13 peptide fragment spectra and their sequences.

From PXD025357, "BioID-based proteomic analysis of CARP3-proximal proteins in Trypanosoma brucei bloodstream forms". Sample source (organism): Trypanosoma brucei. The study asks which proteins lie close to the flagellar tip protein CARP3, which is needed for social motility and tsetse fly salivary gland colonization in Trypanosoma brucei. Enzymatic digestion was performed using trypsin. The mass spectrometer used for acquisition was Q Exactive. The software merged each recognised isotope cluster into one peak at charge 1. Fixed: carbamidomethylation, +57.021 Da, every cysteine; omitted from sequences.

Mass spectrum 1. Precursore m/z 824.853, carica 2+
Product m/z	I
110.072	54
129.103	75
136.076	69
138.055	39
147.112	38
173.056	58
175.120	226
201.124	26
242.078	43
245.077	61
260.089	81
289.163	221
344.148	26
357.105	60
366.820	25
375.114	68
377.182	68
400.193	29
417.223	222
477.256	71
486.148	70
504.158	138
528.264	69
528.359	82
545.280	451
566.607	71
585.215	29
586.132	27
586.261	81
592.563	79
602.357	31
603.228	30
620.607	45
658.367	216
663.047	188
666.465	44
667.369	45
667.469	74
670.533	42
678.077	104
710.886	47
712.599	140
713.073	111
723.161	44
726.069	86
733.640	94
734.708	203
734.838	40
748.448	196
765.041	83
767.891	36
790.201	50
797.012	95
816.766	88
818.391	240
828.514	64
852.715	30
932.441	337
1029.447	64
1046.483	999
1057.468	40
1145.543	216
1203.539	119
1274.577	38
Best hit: DGSDEVNNCIQQNR 0.99
Explained peaks: y1 (175.120), y2 (289.163), y3 (417.223), y4 (545.280), y5 (658.367), y6 (818.391), y7 (932.441), y8 (1046.483), y9 (1145.543), y10 (1274.577), b2 (173.056), b3 (260.089), b4 (375.114), b5 (504.158), b6 (603.228), y3-NH3 (400.193), y8-NH3 (1029.447), b3-H2O (242.078), b4-H2O (357.105), b5-H2O (486.148), b6-H2O (585.215), int DE (245.077), int DEV (344.148)

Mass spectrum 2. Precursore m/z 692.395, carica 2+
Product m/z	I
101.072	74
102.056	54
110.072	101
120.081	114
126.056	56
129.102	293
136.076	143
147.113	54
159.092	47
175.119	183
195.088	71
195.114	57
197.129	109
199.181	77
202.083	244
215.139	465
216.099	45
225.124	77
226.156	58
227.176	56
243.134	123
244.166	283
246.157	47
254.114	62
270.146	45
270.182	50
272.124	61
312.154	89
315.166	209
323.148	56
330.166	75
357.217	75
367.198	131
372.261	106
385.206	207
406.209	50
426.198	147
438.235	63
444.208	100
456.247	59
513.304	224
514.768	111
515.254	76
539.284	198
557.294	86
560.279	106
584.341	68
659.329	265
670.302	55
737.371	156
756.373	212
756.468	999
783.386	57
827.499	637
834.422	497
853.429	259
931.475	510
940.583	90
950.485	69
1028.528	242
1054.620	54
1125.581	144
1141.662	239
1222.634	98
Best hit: EISNLAPSSIKPK 0.99
Explained peaks: y1 (147.113), y2 (244.166), y3 (372.261), y7 (756.468), y8 (827.499), y9 (940.583), y10 (1054.620), y11 (1141.662), b2 (243.134), b3 (330.166), b4 (444.208), b5 (557.294), y1-H2O (129.102), y2-H2O (226.156), b2-H2O (225.124), b3-H2O (312.154), b4-H2O (426.198), b5-H2O (539.284), a1 (102.056), a2 (215.139), int PSS-H2O (254.114), int PSS (272.124), int ISN (315.166), int PSSI (385.206), int PSSIK (513.304)

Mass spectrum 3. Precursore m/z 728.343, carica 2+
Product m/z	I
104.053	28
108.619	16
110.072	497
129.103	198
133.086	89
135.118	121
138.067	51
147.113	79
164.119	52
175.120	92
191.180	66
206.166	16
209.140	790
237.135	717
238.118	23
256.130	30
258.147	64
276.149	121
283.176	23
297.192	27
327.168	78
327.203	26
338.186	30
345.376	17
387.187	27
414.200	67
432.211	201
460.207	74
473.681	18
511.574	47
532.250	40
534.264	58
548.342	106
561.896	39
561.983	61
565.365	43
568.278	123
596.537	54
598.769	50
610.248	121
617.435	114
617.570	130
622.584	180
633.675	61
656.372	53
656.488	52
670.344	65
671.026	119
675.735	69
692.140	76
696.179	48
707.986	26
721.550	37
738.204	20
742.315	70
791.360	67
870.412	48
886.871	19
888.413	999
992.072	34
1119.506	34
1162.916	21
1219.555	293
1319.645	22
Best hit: HVTTEPPTGMEEK 0.99
Explained peaks: y1 (147.113), y7 (791.360), y8 (888.413), y11 (1219.555), b2 (237.135), b3 (338.186), b5 (568.278), b8++ (432.211), y1-H2O (129.103), y2-H2O (258.147), y3-H2O (387.187), y8-H2O (870.412), a2 (209.140), int PTG-H2O (238.118), int PTG (256.130), imm(M) (104.053), imm(H) (110.072)

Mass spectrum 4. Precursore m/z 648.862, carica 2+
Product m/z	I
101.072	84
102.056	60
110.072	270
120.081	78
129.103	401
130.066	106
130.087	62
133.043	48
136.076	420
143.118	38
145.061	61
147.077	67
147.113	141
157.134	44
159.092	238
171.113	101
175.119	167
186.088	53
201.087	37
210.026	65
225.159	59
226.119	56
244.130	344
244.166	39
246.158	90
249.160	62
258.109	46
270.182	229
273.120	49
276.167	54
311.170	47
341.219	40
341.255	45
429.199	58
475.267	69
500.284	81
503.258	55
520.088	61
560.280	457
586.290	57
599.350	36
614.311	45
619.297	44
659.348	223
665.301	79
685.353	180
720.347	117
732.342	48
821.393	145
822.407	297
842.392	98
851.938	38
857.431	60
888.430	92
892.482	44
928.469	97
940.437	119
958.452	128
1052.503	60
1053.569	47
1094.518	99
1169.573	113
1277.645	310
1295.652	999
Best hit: IGVVAEEVKQPQ 0.90
Explained peaks: y1 (147.077), y2 (244.130), y4 (500.284), y5 (599.350), y7 (857.431), y8 (928.469), b2 (171.113), b3 (270.182), y2-H2O (226.119), a2 (143.118), imm(Q) (101.072), imm(E) (102.056)

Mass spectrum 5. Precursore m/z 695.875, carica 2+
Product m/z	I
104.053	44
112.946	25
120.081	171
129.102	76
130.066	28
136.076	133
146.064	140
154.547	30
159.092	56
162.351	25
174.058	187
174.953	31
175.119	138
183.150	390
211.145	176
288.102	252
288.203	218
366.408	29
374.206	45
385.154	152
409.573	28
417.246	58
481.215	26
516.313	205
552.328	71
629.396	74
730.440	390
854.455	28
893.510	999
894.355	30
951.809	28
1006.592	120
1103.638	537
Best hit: (+42.01)-MNPIYTLVELR 0.99
Explained peaks: y1 (175.119), y2 (288.203), y3 (417.246), y4 (516.313), y5 (629.396), y6 (730.440), y7 (893.510), y8 (1006.592), y9 (1103.638), y9++ (552.328), b1 (174.058), b2 (288.102), b3 (385.154), b4-NH3 (481.215), a1 (146.064), int PI-CO (183.150), int PI (211.145), int PIY (374.206), imm(M) (104.053), imm(Y) (136.076)

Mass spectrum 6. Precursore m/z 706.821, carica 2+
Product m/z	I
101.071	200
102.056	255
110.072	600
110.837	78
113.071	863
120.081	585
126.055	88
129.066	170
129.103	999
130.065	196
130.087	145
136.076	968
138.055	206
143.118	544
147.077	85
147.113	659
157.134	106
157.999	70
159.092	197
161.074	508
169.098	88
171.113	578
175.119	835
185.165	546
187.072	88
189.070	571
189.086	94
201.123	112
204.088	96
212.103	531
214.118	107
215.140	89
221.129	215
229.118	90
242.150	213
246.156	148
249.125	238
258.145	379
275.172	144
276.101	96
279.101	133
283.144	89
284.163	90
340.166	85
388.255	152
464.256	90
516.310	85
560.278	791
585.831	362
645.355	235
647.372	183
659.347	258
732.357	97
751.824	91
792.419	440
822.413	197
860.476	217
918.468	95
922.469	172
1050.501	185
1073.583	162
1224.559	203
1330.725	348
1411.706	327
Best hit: GMSSEEFEQLQK 0.99
Explained peaks: y1 (147.113), y2 (275.172), y3 (388.255), y4 (516.310), y5 (645.355), y6 (792.419), y8 (1050.501), y10 (1224.559), b2 (189.070), b3 (276.101), y1-H2O (129.103), y1-NH3 (130.087), y2-NH3 (258.145), y9-H2O++ (560.278), a2 (161.074), imm(Q) (101.071), imm(E) (102.056), imm(F) (120.081)

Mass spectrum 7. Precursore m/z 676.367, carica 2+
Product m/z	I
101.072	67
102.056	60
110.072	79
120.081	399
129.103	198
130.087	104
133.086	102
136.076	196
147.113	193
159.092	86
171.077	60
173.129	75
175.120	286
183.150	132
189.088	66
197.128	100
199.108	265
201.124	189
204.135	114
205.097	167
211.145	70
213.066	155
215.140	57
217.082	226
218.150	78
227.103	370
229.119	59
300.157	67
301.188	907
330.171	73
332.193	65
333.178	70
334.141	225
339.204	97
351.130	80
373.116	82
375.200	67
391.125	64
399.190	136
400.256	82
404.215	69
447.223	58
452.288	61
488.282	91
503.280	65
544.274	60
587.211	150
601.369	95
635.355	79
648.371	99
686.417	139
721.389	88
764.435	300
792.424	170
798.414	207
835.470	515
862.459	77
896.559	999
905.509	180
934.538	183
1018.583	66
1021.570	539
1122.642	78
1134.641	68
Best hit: FGEILAAFVADAK 0.99
Explained peaks: y1 (147.113), y2 (218.150), y3 (333.178), y4 (404.215), y5 (503.280), y7 (721.389), y8 (792.424), y9 (905.509), y10 (1018.583), b2 (205.097), b3 (334.141), b4 (447.223), y1-H2O (129.103), y1-NH3 (130.087), y2-NH3 (201.124), int GEI (300.157), imm(E) (102.056), imm(F) (120.081)

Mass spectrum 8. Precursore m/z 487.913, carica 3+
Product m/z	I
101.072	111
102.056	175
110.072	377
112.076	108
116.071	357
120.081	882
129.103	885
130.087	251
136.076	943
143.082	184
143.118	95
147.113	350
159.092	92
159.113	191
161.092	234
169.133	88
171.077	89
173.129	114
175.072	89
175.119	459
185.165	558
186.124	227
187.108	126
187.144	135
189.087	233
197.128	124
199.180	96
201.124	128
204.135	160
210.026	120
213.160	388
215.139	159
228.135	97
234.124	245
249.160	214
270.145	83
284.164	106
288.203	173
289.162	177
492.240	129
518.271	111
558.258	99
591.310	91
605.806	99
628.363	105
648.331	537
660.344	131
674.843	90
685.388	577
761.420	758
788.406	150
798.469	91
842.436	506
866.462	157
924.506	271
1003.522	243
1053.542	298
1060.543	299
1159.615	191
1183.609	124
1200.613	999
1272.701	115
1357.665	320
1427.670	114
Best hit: NFFEHDREVLR 0.99
Explained peaks: y1 (175.119), y2 (288.203), y7 (924.506), y8 (1053.542), y9 (1200.613), y8-H2O++ (518.271), a2 (234.124), imm(E) (102.056), imm(H) (110.072), imm(F) (120.081)

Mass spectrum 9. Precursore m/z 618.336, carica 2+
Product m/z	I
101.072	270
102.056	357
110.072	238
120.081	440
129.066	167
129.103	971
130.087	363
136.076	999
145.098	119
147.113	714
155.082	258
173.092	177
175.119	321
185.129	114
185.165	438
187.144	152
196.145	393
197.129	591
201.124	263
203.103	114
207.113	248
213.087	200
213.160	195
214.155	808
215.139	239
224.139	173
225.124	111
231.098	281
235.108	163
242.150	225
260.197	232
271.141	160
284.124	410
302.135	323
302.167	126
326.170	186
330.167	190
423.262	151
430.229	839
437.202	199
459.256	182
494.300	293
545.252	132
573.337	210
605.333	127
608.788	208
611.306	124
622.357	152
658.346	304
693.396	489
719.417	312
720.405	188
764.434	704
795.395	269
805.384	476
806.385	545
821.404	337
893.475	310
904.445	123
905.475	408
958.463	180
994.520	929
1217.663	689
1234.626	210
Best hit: QLTEAAQAYLK 0.99
Explained peaks: y1 (147.113), y2 (260.197), y3 (423.262), y4 (494.300), y5 (622.357), y6 (693.396), y7 (764.434), y8 (893.475), y9 (994.520), b2 (242.150), y1-H2O (129.103), y1-NH3 (130.087), y5-NH3 (605.333), b2-H2O (224.139), b2-NH3 (225.124), b3-NH3 (326.170), b8-H2O (795.395), b9-H2O (958.463), a1 (101.072), a2 (214.155), int AAQ (271.141), int TEA-H2O (284.124), int TEA (302.135), imm(E) (102.056), imm(Y) (136.076)

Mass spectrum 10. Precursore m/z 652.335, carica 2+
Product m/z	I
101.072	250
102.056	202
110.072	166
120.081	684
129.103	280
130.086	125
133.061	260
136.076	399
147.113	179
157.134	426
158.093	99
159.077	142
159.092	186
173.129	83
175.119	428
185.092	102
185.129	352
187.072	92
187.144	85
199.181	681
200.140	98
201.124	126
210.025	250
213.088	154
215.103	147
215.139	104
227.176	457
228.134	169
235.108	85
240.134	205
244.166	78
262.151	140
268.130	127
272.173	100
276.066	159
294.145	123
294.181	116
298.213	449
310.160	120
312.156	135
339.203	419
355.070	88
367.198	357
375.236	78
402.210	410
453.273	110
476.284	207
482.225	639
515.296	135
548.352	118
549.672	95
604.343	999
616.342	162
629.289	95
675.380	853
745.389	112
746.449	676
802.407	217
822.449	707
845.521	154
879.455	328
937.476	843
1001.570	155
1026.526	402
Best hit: (-17.03)-QGVVDFAGATLSR 0.99
Explained peaks: y1 (175.119), y2 (262.151), y3 (375.236), y4 (476.284), y6 (604.343), y7 (675.380), y8 (822.449), y9 (937.476), b3 (268.130), b4 (367.198), b5 (482.225), b6 (629.289), y1-NH3 (158.093), a3 (240.134), a4 (339.203), imm(Q) (101.072), imm(F) (120.081)

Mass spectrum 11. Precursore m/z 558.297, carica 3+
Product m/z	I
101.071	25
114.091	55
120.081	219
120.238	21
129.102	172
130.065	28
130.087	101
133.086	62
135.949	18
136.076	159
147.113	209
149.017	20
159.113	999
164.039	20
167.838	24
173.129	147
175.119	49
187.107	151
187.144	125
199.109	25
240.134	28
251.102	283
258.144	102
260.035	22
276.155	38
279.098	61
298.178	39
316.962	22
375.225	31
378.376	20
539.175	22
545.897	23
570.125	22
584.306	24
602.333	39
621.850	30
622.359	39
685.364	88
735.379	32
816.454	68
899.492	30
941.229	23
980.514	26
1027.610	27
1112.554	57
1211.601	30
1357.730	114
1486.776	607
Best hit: SVEDVERDILAAVEK 0.90
Explained peaks: y1 (147.113), y2 (276.155), y3 (375.225), y11++ (621.850), y12 (1357.730), y13 (1486.776), b2 (187.107), y1-H2O (129.102), y1-NH3 (130.087), y2-H2O (258.144), y13-NH3++ (735.379), a2 (159.113)

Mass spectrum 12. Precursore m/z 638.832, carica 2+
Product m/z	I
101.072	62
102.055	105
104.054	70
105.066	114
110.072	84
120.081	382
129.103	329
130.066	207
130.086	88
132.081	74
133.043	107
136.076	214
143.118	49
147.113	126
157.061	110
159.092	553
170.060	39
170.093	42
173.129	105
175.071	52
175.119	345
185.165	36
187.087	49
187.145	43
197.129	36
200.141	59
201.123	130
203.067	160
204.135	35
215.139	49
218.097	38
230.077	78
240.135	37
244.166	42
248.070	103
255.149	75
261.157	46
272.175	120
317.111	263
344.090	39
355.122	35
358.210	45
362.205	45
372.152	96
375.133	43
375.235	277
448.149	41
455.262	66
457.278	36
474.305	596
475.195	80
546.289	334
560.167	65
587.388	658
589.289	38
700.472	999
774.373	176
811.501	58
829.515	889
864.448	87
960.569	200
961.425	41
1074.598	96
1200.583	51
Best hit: SDNMELIVSLR 0.99
Explained peaks: y1 (175.119), y3 (375.235), y4 (474.305), y5 (587.388), y6 (700.472), y7 (829.515), y9 (1074.598), b2 (203.067), b3 (317.111), b4 (448.149), y3-NH3 (358.210), y4-NH3 (457.278), y7-H2O (811.501), b5-NH3 (560.167), a2 (175.071), int SL-CO (173.129), int SL (201.123), int DN (230.077), int NME (375.133), imm(E) (102.055), imm(M) (104.054)

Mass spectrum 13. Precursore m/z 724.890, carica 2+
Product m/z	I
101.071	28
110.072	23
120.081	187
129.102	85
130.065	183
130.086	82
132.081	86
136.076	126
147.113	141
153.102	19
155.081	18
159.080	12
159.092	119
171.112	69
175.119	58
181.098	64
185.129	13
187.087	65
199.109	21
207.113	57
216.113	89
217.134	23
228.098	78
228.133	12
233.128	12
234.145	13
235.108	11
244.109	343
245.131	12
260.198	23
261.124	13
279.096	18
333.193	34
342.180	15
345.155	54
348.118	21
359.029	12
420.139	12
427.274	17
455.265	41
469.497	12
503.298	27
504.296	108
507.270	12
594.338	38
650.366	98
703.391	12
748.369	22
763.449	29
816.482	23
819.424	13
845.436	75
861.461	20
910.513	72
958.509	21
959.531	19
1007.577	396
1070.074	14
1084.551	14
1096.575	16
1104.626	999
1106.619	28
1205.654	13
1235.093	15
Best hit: GWTPPFIFGWLK 0.99
Explained peaks: y1 (147.113), y2 (260.198), y4 (503.298), y5 (650.366), y6 (763.449), y7 (910.513), y8 (1007.577), y8++ (504.296), y9 (1104.626), y10 (1205.654), b2 (244.109), b3 (345.155), y1-H2O (129.102), y1-NH3 (130.086), y10-H2O++ (594.338), a2 (216.113), int TP-CO (171.112), int TP-H2O (181.098), int TP (199.109), int PF-CO (217.134), int PF (245.131), int PPF (342.180), int PPFI (455.265), imm(F) (120.081), imm(W) (159.092)